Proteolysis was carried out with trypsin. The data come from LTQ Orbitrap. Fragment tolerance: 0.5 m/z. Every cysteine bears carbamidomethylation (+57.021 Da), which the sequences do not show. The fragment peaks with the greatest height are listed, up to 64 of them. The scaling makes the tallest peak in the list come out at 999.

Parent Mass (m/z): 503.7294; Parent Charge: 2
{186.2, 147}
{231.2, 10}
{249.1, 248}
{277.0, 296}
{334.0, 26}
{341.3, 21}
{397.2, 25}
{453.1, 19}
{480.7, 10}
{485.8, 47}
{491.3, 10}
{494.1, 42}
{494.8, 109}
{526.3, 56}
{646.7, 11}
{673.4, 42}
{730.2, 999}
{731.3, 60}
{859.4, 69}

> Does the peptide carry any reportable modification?
No, there is none to report.

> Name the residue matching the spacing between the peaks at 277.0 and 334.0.
The peaks are 57.0 apart, matching glycine (G) with residue mass 57.0.

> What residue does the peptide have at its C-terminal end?
Residue: lysine (K).

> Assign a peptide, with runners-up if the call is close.
FEGFEYSK (prob. 0.99)

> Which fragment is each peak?
397.2 [y3], 526.3 [y4], 673.4 [y5], 730.2 [y6], 859.4 [y7], 277.0 [b2], 334.0 [b3], 249.1 [a2], 494.8 [prec-H2O++], 731.3 [y6 13C]

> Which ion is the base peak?
m/z 730.2 represents y6, namely the last 6 residues (GFEYSK), charge 1+.